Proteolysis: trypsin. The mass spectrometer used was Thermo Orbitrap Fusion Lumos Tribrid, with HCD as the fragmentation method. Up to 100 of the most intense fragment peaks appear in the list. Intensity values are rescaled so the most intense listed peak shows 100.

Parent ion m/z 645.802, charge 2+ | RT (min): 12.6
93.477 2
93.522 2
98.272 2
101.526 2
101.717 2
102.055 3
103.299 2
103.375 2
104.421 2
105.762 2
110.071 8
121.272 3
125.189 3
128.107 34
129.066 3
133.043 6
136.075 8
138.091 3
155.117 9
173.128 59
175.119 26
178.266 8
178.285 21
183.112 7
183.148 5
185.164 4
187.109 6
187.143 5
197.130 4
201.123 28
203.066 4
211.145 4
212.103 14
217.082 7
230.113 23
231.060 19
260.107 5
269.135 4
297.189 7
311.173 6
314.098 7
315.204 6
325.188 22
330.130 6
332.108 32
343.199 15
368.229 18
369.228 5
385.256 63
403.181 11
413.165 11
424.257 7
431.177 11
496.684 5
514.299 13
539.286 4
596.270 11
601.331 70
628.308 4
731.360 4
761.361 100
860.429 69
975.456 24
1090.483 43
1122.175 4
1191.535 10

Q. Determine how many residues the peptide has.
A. 11 residues long.

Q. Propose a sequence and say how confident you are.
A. VTN[Deamidated]DVC[Carbamidomethyl]SEPLR
Confidence: 99%

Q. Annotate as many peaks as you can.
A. 761.361 -> y6, 601.331 -> y5, 860.429 -> y7, 385.256 -> y3, 173.128 -> a2, 1090.483 -> y9, 332.108 -> internal-TN[Deamidated]D, 201.123 -> b2, 175.119 -> y1, 975.456 -> y8, 231.060 -> internal-N[Deamidated]D, 368.229 -> y3-NH3, 514.299 -> y4, 431.177 -> b4, 403.181 -> a4, 413.165 -> b4-H2O, 596.270 -> y10++, 1191.535 -> y10, 217.082 -> internal-TN[Deamidated], 314.098 -> internal-TN[Deamidated]D-H2O, 183.112 -> b2-H2O, 330.130 -> internal-N[Deamidated]DV, 133.043 -> immonium C(cam), 183.148 -> internal-PL-CO, 260.107 -> internal-VC[Carbamidomethyl], 211.145 -> internal-PL, 203.066 -> internal-N[Deamidated]D-CO, 102.055 -> immonium E

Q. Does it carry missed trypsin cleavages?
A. The peptide contains none.

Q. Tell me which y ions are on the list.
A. y1, y3, y4, y5, y6, y7, y8, y9 and y10.

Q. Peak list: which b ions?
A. b2 and b4.

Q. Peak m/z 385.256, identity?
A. m/z 385.256 is due to y3, that is, the last 3 residues (PLR), charge 1+.